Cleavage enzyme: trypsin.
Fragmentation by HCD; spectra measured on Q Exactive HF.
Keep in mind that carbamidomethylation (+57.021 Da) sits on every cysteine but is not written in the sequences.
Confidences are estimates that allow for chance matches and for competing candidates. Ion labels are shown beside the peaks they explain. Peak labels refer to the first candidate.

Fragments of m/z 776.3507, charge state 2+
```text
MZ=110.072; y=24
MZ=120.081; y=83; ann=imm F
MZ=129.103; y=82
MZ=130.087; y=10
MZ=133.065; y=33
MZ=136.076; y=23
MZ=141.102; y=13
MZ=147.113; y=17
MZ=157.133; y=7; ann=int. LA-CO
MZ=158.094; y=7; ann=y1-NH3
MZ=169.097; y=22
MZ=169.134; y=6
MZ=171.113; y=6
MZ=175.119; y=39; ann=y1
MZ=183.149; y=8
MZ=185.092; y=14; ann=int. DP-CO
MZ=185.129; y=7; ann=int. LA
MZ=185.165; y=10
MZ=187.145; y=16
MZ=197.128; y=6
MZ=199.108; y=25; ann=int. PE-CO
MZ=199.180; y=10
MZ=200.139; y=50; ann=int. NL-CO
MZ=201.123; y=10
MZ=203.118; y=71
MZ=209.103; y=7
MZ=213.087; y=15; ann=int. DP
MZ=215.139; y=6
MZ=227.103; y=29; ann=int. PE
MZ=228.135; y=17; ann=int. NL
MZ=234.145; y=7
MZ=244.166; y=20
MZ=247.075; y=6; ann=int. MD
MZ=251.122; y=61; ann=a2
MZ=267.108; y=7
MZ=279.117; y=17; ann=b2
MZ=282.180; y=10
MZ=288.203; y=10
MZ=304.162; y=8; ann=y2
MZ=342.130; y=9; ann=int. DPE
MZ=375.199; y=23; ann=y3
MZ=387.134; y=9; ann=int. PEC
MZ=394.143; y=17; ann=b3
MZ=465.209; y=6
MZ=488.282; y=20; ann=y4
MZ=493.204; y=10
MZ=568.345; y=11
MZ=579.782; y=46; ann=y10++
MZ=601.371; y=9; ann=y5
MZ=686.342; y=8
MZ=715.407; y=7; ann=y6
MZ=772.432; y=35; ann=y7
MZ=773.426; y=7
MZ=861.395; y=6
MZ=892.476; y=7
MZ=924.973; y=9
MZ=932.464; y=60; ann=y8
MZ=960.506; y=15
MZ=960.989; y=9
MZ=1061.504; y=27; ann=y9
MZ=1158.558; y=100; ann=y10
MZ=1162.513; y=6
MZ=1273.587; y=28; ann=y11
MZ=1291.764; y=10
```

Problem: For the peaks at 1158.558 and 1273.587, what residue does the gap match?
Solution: The peaks are 115.029 apart, matching aspartate (D) with residue mass 115.027.

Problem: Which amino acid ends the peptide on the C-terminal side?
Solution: R = arginine.

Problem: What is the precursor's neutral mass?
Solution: 1550.687 Da = 2 × (m/z − 1.00728).

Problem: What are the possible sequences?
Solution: FMDPECGNLLAER
Chance of being right: 99%

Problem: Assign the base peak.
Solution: At m/z 1158.558 the ion is y10, which denotes the last 10 residues (PECGNLLAER), charge 1+.

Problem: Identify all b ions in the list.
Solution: b2 and b3.

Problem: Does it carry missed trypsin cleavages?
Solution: The peptide contains none.